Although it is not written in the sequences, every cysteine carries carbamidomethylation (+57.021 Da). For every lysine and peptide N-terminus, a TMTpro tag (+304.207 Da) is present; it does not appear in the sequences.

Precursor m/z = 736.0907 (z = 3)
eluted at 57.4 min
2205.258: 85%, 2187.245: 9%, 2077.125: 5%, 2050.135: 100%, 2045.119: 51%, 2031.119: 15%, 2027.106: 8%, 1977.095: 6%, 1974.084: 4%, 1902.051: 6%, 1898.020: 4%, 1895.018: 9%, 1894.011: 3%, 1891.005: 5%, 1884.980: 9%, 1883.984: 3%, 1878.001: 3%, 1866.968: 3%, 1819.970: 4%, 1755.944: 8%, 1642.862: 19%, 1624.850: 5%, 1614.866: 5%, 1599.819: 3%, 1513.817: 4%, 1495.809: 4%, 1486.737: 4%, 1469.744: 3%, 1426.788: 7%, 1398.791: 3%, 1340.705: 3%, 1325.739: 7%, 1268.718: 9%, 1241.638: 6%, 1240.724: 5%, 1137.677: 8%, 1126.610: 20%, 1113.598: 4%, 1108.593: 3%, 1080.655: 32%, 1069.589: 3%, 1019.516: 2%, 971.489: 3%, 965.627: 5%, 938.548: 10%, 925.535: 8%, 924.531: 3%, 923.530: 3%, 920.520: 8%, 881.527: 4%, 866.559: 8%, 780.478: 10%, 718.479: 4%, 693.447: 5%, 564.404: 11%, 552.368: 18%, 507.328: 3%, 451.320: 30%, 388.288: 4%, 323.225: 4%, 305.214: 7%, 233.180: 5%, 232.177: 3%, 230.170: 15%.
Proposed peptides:
* KEVDGMGTSEIK (prob. 0.99)
Elemental formula: C77[13C]21H167N17[15N]6O30S; Precursor mass error: +0.3 ppm; Cleavages seen: 11 of 11; Source protein: Ryanodine receptor 2 (Ryr2, B0LPN4); Protein positions: 337-348; Measured neutral mass: 2205.250 Da; Residues the ladder does not order: none
Interpreted peaks: 305.214 cleaved tag, 451.320 y1, 564.404 y2, 693.447 y3, 780.478 y4, 866.559 b2, 881.527 y5, 938.548 y6, 965.627 b3, 1069.589 y7, 1080.655 b4, 1108.593 y8-H2O, 1126.610 y8, 1137.677 b5, 1240.724 a6, 1241.638 y9, 1268.718 b6, 1325.739 b7, 1340.705 y10, 1398.791 a8, 1426.788 b8, 1469.744 y11, 1495.809 b9-H2O, 1513.817 b9, 1614.866 a10, 1624.850 b10-H2O, 1642.862 b10, 1755.944 b11

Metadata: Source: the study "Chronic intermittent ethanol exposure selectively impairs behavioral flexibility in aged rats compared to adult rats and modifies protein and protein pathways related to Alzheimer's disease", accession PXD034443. The analysed material came from Rattus norvegicus. Hippocampus homogenized in 8 M urea/HEPES by sonication, reduced with TCEP, alkylated with iodoacetamide, trypsin digested; TMTpro labelled, fractionated, phosphopeptides enriched for phospho runs; analysed on Q Exactive HF. The sample: material: hippocampus; time: young adult (8 weeks old at start); tmt mix: ethanol gavage and water gavage rats; fraction: 2. Digestion of the proteins employed trypsin. The experiment used Q Exactive HF as its mass spectrometer.